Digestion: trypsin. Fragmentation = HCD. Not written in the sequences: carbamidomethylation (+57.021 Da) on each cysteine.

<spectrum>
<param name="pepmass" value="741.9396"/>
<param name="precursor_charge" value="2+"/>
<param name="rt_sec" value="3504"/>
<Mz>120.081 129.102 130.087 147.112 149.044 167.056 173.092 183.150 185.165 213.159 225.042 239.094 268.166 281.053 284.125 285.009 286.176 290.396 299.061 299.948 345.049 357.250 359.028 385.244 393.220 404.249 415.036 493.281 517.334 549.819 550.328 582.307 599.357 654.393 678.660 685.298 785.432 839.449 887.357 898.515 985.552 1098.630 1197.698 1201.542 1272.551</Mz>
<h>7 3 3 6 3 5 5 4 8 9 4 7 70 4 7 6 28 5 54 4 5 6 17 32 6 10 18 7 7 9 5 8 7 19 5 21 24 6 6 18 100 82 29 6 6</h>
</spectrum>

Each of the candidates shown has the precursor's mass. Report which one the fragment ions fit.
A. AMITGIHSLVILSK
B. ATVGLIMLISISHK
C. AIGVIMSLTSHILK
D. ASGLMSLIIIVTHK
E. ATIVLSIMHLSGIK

Select E (ATIVLSIMHLSGIK). Looking at matched b and y ions, we get 1 for A, 2 for B, 1 for C, 1 for D and 16 for E.

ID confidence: confident
Interpreted peaks: y1 (147.112); y4 (404.249); y5 (517.334); y6 (654.393); y7 (785.432); y7^2+ (393.220); y8 (898.515); y9 (985.552); y9^2+ (493.281); y10 (1098.630); y10^2+ (549.819); y11 (1197.698); y11^2+ (599.357); b2 (173.092); b3 (286.176); b4 (385.244); y1-18 (129.102); y1-17 (130.087); b3-18 (268.166); a4 (357.250); IV-28 internal (185.165); IV internal (213.159)